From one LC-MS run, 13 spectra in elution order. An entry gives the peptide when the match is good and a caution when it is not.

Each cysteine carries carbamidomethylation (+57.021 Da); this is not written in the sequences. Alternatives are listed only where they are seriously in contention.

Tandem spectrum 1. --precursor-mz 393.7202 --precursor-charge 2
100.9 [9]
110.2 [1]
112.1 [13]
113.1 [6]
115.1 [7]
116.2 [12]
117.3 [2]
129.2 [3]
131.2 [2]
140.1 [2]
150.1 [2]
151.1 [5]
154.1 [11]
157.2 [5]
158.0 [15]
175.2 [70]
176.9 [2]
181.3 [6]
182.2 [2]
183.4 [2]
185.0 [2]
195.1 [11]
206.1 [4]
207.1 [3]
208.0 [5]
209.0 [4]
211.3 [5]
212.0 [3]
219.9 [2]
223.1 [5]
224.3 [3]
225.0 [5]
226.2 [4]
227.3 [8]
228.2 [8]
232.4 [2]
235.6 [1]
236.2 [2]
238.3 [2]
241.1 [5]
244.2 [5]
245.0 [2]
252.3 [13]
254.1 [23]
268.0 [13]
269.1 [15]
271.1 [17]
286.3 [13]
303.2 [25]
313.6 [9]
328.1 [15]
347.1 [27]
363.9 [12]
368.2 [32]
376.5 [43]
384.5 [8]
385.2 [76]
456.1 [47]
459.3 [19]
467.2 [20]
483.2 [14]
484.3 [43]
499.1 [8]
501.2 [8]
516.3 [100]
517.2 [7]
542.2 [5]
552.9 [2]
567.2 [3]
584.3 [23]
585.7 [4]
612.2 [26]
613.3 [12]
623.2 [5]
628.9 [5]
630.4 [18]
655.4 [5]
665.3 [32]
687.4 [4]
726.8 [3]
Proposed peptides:
1) NRGGVQR, moderate
2) RGNGVQR, very low
Matched peaks (top candidate): 157.2 [y1-H2O+], 175.2 [y1+], 254.1 [b2-NH3+], 271.1 [b2+], 303.2 [y2+], 328.1 [b3+], 368.2 [b4-NH3+], 459.3 [y4+], 467.2 [b5-NH3+], 484.3 [b5+], 516.3 [y5+], 517.2 [y5+ isotope], 612.2 [b6+], 613.3 [b6+ isotope], 655.4 [y6-NH3+]

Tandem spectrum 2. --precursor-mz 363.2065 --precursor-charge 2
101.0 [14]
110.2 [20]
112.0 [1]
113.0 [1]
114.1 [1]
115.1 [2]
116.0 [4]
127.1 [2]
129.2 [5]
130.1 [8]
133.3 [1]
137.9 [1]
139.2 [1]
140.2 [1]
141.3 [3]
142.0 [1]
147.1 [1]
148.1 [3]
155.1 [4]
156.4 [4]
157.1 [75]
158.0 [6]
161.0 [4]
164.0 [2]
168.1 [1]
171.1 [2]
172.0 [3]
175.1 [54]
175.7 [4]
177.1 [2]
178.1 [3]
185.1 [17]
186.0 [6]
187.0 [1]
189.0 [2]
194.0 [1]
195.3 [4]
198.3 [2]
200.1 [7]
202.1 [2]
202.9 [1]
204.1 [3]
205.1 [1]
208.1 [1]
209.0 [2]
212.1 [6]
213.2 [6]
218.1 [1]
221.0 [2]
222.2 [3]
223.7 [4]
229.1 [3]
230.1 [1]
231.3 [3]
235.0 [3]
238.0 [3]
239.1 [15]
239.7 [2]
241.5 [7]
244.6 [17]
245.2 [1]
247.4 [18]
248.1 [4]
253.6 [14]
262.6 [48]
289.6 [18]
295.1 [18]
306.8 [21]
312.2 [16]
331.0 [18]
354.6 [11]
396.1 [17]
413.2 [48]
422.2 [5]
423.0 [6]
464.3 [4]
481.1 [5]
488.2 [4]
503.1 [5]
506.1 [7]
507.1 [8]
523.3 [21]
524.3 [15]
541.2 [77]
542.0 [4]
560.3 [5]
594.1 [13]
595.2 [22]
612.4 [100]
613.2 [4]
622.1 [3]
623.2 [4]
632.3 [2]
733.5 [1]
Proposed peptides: not identified

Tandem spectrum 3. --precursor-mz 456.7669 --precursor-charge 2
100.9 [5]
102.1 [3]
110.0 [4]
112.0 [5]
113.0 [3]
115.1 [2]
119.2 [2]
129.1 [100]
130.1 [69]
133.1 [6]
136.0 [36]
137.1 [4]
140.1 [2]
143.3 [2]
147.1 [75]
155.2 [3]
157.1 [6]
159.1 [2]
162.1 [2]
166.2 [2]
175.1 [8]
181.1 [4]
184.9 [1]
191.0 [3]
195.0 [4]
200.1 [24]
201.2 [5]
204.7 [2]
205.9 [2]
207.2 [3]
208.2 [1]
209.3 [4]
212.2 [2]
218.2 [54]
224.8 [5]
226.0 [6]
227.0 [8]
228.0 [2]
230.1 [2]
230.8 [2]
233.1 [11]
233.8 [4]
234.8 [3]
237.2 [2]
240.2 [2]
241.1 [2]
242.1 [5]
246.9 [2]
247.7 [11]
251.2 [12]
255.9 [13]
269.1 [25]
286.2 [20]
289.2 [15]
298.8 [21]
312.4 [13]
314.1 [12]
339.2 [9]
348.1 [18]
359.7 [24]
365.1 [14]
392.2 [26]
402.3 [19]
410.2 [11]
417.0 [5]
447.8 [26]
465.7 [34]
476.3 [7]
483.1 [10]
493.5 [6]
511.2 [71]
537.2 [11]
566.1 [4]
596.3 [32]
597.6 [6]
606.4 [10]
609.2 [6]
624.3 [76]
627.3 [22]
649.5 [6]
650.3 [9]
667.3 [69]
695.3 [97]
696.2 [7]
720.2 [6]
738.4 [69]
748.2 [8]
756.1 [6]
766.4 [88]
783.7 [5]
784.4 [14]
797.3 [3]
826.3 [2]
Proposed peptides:
1) ERPQLAAK, very high
Matched peaks: 129.1 [y1-H2O+], 147.1 [y1+], 200.1 [y2-H2O+], 218.2 [y2+], 269.1 [b2-NH3+], 286.2 [b2+], 289.2 [y3+], 314.1 [y6++], 365.1 [b3-H2O+], 392.2 [y7++], 402.3 [y4+], 447.8 [p-H2O++], 511.2 [b4+], 624.3 [b5+], 627.3 [y6+], 695.3 [b6+], 696.2 [b6+ isotope], 766.4 [b7+]

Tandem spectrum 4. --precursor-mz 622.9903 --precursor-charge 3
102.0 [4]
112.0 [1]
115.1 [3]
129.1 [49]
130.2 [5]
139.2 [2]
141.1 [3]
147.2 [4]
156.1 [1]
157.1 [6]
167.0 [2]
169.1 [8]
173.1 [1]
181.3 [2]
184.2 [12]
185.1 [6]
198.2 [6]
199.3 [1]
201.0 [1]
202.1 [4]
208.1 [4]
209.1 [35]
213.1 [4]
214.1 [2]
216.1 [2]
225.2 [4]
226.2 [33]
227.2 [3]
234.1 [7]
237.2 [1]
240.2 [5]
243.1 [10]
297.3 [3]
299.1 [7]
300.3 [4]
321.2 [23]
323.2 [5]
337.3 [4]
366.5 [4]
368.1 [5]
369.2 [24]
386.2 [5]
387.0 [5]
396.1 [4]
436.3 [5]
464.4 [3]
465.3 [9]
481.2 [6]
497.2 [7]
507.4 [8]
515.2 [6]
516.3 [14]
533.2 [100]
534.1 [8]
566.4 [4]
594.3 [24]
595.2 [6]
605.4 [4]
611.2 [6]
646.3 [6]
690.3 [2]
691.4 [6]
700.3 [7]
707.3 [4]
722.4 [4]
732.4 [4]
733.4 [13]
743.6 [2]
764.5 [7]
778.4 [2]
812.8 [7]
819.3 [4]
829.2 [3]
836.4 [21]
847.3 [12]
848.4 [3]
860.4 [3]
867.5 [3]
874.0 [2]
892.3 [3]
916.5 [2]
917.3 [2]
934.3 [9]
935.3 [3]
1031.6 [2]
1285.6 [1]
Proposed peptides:
1) NKPKPAAEPSNSIPDSSK, very high
Matched peaks: 129.1 [y1-H2O+], 147.2 [y1+], 225.2 [b2-H2O+], 234.1 [y2+], 243.1 [b2+], 321.2 [y3+], 436.3 [y4+], 515.2 [y5-H2O+], 533.2 [y5+], 534.1 [y5+ isotope], 611.2 [b12++], 646.3 [y6+], 700.3 [y14++], 733.4 [y7+], 764.5 [y15++], 812.8 [y16++], 836.4 [b8+], 847.3 [y8+], 848.4 [y8+ isotope], 934.3 [y9+], 935.3 [y9+ isotope]

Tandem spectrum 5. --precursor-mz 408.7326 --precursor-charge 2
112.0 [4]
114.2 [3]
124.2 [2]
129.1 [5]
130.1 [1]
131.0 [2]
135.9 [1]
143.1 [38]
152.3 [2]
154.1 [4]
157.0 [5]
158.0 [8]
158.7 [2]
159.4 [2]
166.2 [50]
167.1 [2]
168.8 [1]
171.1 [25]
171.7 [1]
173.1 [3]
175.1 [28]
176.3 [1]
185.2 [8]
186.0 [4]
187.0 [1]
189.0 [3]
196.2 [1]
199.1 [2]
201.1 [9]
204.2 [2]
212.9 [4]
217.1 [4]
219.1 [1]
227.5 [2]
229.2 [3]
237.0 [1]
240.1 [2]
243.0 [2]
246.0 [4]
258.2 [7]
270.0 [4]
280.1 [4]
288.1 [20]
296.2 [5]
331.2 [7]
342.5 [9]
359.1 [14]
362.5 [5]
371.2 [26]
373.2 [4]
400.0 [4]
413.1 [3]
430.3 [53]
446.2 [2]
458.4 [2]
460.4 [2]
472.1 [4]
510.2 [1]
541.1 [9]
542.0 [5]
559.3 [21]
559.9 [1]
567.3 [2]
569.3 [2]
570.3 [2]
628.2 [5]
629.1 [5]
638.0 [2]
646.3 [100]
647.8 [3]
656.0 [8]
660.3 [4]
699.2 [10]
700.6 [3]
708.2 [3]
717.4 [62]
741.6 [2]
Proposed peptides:
1) VASEALAR, very high
Matched peaks: 143.1 [a2+], 158.0 [y1-NH3+], 171.1 [b2+], 175.1 [y1+], 258.2 [b3+], 280.1 [y5++], 359.1 [y3+ or y7++], 430.3 [y4+], 559.3 [y5+], 646.3 [y6+], 717.4 [y7+]

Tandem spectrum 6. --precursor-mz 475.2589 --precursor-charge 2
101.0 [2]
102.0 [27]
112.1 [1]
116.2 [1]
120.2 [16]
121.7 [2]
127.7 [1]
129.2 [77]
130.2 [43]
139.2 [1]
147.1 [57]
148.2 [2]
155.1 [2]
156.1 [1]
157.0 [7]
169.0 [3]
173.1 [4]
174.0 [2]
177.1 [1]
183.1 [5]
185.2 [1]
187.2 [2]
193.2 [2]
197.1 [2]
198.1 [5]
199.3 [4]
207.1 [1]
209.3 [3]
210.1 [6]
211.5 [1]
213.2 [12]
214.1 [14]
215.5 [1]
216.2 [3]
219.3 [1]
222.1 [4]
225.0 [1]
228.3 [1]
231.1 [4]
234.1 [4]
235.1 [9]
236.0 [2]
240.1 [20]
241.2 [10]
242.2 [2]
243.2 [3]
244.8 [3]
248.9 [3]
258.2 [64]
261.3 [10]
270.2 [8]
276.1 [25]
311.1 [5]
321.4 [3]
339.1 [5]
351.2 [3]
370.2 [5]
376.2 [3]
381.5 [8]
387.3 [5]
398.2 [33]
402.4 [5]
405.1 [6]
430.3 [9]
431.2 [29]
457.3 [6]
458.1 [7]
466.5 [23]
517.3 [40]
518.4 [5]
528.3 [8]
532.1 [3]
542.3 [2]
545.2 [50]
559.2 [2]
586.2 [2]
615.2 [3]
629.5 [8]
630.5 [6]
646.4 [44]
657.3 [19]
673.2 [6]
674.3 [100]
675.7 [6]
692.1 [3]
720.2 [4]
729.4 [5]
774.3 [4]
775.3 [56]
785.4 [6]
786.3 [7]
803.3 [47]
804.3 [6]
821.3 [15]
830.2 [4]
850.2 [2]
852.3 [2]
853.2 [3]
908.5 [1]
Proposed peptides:
1) QRLFEEK, low
2) RLQFEEK, very low
3) QEFLREK, very low
Matched peaks (top candidate): 120.2 [Imm-F], 147.1 [y1+], 276.1 [y2+], 370.2 [a3+], 398.2 [b3+], 405.1 [y3+], 466.5 [p-H2O++], 528.3 [b4-NH3+], 545.2 [b4+], 657.3 [b5-NH3+], 674.3 [b5+], 785.4 [b6-H2O+], 786.3 [b6-NH3+], 803.3 [b6+], 821.3 [y6+]

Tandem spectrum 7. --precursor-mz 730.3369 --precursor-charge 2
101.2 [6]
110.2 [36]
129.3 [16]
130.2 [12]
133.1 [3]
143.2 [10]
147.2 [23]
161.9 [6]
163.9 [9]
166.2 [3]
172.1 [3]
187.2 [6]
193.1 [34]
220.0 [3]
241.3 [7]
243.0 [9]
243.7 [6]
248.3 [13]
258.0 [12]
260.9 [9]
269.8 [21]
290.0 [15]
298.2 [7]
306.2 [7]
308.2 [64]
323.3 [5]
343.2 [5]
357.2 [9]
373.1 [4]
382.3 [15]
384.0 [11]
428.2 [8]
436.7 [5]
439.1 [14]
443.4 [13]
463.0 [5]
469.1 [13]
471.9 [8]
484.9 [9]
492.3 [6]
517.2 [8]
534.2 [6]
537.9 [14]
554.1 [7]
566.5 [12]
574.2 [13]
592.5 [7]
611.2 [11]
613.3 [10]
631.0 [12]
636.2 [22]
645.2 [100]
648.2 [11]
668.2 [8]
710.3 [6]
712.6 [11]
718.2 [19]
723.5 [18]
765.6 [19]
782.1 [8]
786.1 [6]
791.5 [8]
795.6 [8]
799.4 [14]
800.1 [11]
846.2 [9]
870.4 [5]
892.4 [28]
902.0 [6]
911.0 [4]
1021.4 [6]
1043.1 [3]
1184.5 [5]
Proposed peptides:
1) AVHMEACSGQLEK, very high
Matched peaks: 110.2 [Imm-H], 143.2 [a2+], 147.2 [y1+], 290.0 [b3-H2O+], 308.2 [b3+], 439.1 [b4+], 517.2 [y4+], 574.2 [y5+], 645.2 [y11++], 799.4 [b7+], 892.4 [y8+], 1021.4 [y9+], 1184.5 [b11+]

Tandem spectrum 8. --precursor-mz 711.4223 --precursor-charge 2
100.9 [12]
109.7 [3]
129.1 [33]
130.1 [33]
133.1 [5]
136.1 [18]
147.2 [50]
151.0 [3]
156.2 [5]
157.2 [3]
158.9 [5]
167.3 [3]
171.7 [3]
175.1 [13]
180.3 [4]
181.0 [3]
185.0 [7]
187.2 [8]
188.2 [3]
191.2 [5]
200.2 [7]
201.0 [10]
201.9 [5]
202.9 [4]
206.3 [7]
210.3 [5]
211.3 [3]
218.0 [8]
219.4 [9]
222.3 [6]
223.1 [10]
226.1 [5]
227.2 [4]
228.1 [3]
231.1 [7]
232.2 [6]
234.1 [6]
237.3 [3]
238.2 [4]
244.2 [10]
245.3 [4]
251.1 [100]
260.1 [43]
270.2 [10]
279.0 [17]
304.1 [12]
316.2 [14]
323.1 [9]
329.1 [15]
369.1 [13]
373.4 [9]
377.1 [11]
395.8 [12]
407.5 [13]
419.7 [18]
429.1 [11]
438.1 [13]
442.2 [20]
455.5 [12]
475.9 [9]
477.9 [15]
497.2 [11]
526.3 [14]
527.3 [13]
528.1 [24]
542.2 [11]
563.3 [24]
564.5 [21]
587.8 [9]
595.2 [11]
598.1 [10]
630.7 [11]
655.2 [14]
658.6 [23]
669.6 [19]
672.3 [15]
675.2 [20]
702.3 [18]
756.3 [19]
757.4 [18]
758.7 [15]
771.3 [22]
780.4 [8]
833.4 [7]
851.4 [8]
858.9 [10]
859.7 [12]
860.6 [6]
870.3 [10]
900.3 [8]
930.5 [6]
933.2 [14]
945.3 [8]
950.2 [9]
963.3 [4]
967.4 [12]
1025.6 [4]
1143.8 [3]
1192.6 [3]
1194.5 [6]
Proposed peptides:
1) ARNLPLPPPPPPR, low
Matched peaks: 175.1 [y1+], 200.2 [a2+], 210.3 [b2-H2O+], 369.1 [y3+], 438.1 [b4-NH3+], 563.3 [y5+], 598.1 [y11++], 702.3 [p-H2O++], 870.3 [y8+], 967.4 [y9+]

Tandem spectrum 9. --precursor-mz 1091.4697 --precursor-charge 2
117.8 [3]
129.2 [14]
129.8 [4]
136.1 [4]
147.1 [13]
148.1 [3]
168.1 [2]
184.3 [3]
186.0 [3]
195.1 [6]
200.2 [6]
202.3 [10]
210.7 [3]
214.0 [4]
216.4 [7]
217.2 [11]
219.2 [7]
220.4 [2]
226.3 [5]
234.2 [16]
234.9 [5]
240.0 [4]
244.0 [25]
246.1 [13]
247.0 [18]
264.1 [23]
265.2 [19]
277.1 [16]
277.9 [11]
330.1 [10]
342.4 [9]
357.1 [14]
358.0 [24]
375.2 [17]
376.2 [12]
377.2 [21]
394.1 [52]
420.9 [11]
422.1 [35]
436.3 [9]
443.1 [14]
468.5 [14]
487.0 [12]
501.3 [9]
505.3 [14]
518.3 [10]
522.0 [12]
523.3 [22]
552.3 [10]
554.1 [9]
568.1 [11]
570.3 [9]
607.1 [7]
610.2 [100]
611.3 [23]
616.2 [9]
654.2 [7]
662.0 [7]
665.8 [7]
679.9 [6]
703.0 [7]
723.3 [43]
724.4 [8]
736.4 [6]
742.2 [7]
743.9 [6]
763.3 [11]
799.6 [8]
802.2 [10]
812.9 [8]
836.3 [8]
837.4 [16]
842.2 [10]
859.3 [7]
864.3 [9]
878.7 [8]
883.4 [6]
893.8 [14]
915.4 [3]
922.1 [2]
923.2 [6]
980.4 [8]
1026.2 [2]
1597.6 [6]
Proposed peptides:
1) QYM[Oxidation]EEENYDKIISECSK, very high
Matched peaks: 129.2 [y1-H2O+], 136.1 [Imm-Y], 147.1 [y1+], 234.2 [y2+], 264.1 [a2+], 377.2 [y3-NH3+], 394.1 [y3+], 422.1 [b3-NH3+], 505.3 [y4-H2O+], 523.3 [y4+], 568.1 [b4+], 610.2 [y5+], 611.3 [y5+ isotope], 723.3 [y6+], 724.4 [y6+ isotope], 836.3 [y7+], 923.2 [b7-NH3+]

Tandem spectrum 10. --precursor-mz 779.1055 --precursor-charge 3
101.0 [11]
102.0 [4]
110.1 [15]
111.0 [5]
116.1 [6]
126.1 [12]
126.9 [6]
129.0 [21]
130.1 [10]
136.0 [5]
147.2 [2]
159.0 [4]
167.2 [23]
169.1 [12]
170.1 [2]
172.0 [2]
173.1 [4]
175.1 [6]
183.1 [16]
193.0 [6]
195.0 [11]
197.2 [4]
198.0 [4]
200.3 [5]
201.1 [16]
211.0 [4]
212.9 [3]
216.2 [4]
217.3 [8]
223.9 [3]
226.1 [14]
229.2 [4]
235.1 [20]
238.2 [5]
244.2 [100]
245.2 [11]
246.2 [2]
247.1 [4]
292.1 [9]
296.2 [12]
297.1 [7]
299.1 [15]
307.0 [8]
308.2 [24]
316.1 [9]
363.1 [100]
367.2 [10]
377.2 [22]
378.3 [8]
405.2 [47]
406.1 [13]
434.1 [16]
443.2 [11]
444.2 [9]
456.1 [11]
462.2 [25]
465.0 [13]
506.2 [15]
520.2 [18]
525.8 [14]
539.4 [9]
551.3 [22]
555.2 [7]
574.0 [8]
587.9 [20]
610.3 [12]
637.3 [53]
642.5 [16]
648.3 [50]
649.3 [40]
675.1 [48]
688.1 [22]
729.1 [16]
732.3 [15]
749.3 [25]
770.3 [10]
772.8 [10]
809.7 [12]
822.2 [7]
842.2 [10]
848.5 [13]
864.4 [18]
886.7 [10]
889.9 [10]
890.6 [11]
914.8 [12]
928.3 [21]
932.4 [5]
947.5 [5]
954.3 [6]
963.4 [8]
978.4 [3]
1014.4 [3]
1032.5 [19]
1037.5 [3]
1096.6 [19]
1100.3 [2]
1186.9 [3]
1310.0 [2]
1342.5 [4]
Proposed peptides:
1) VTIPPPSSSVAISNHVTPPPIPK, very high
Matched peaks: 110.1 [Imm-H], 129.0 [y1-H2O+], 147.2 [y1+], 173.1 [a2+], 183.1 [b2-H2O+], 201.1 [b2+], 226.1 [y2-H2O+], 244.2 [y2+], 296.2 [b3-H2O+], 551.3 [y5+], 648.3 [y6+], 732.3 [y7-NH3+], 749.3 [y7+], 848.5 [y8+], 914.8 [y18++], 932.4 [b19-H2O++], 947.5 [b10-H2O+], 1037.5 [b21-H2O++]

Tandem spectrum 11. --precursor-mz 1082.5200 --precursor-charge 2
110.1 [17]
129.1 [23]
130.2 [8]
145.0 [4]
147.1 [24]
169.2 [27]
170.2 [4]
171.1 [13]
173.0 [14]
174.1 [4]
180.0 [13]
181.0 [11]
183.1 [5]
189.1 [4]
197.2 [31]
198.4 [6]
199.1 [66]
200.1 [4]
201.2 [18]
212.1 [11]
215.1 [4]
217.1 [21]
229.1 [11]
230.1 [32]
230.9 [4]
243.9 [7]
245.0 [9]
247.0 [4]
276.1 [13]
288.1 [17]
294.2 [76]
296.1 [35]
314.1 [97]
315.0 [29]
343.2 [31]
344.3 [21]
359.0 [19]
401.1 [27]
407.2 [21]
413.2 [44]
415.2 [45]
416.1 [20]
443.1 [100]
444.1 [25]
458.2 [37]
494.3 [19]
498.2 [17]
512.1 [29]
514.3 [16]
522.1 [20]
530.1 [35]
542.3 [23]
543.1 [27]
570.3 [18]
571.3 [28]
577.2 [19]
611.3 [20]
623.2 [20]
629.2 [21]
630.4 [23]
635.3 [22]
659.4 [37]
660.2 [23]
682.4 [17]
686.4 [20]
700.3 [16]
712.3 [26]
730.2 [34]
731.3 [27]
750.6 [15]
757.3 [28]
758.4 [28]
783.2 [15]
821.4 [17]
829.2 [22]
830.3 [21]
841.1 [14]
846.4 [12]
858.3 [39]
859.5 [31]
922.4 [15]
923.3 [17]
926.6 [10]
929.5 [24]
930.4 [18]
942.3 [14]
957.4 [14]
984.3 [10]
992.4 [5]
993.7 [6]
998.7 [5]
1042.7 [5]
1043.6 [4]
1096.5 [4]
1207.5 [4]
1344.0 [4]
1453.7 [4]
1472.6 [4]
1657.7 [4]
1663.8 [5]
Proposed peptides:
1) VPTDESEAQTLATADLDLM[Oxidation]K, very high
Matched peaks: 129.1 [y1-H2O+], 147.1 [y1+], 169.2 [a2+], 197.2 [b2+], 276.1 [y2-H2O+], 294.2 [y2+], 407.2 [y3+], 413.2 [b4+], 514.3 [a5+], 522.1 [y4+], 542.3 [b5+], 611.3 [b6-H2O+], 629.2 [b6+], 635.3 [y5+], 750.6 [y6+], 758.4 [b7+], 821.4 [y7+], 829.2 [b8+], 922.4 [y8+], 929.5 [a9+], 957.4 [b9+], 993.7 [y9+], 1207.5 [y11+]

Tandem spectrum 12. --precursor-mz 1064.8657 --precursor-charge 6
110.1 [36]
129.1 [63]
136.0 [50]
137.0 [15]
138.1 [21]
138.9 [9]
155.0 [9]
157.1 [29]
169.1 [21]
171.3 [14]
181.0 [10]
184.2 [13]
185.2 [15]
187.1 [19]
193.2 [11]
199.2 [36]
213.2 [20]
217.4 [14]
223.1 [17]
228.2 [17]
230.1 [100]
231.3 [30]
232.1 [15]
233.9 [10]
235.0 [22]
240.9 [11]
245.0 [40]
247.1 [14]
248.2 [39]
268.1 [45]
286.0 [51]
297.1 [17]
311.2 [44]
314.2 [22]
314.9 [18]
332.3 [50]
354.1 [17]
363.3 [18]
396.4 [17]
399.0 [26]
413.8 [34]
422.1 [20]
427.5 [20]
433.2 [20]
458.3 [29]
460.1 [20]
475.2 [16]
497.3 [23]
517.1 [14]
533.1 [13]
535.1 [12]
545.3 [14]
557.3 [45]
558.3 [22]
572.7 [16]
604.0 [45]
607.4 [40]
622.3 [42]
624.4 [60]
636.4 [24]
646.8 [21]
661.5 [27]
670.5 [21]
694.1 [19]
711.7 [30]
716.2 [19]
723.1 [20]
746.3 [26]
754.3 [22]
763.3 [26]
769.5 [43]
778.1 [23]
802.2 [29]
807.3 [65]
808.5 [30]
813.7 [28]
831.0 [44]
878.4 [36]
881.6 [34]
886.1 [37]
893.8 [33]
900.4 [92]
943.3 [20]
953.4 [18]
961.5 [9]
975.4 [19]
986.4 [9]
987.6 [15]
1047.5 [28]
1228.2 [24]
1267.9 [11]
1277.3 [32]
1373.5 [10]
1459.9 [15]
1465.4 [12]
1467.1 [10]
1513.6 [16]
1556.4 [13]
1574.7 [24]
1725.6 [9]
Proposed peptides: no confident match

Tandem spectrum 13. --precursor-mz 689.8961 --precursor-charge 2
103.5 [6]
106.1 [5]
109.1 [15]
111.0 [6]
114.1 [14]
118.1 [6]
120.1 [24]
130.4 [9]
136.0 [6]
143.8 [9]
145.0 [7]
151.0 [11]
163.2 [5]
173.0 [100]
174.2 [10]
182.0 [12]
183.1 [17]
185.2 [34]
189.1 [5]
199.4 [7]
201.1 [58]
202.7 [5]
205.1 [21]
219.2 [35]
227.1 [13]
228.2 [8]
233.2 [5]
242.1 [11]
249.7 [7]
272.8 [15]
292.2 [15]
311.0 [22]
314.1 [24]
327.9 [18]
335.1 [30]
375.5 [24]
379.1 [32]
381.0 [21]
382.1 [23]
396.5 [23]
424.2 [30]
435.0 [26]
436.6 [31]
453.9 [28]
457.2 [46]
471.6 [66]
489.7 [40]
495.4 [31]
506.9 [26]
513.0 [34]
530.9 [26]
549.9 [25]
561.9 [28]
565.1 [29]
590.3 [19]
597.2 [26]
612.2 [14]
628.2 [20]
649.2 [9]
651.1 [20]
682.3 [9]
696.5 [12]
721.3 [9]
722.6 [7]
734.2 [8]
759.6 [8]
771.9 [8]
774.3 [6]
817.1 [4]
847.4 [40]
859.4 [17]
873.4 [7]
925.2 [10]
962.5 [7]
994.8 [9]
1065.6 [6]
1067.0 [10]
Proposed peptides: unknown

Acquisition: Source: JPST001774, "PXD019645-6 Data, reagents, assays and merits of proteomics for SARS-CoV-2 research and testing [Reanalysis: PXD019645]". Cell line lysates digested to peptides, analysed on an Orbitrap Fusion Lumos; includes stable isotope labelled and PRM assays; these runs are reprocessed search results. Proteins were digested with trypsin. Mass spectrometer: Orbitrap Fusion Lumos. Fragment m/z values are accurate only to about 0.5.